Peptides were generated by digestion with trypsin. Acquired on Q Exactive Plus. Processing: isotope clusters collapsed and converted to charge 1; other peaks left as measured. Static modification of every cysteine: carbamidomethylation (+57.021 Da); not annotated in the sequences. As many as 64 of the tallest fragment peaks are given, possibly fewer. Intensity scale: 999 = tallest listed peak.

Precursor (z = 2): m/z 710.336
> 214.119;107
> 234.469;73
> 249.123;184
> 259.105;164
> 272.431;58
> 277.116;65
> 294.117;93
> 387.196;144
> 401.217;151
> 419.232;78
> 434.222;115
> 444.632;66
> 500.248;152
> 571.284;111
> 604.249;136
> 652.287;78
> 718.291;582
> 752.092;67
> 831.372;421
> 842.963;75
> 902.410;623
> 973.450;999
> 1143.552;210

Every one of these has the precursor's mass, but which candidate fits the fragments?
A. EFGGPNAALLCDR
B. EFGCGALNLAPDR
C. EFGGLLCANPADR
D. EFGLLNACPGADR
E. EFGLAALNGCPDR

E (EFGLAALNGCPDR).

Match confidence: 99%
Ion assignments:
- 249.123: a2+
- 259.105: b2-H2O+
- 277.116: b2+
- 387.196: y3+
- 500.248: b5-H2O+
- 571.284: b6-H2O+
- 604.249: y5+
- 718.291: y6+
- 831.372: y7+
- 902.410: y8+
- 973.450: y9+
- 1143.552: y11+